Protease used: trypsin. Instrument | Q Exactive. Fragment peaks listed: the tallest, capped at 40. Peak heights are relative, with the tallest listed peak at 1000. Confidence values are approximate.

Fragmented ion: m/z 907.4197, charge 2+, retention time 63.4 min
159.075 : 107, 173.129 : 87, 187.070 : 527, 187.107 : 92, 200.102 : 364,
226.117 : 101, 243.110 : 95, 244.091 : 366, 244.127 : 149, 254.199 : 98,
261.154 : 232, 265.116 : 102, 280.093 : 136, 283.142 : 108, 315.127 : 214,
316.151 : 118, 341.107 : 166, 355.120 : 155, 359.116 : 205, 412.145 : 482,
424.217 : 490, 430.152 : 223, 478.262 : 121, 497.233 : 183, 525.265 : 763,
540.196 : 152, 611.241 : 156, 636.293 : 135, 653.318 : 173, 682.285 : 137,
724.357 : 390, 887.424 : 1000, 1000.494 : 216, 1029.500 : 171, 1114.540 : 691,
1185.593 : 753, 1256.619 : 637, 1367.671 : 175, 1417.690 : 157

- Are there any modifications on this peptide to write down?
  No modifications to list.

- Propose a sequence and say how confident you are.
  GEGDAQAANIYAQTYNK (prob. 0.99)

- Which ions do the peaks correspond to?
  261.154 y2
424.217 y3
525.265 y4
653.318 y5
724.357 y6
887.424 y7
1000.494 y8
1114.540 y9
1185.593 y10
1256.619 y11
187.070 b2
244.091 b3
359.116 b4
430.152 b5
244.127 y2-NH3
636.293 y5-NH3
1367.671 y12-NH3
341.107 b4-H2O
412.145 b5-H2O
540.196 b6-H2O
611.241 b7-H2O
682.285 b8-H2O
159.075 a2
200.102 internal-AQ
265.116 internal-TY
315.127 internal-DAQ

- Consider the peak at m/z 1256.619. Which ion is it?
  The peak at m/z 1256.619 belongs to y11, i.e. the last 11 residues (AANIYAQTYNK), charge 1+.

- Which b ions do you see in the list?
  b2, b3, b4 and b5.

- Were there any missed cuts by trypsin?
  Zero missed sites.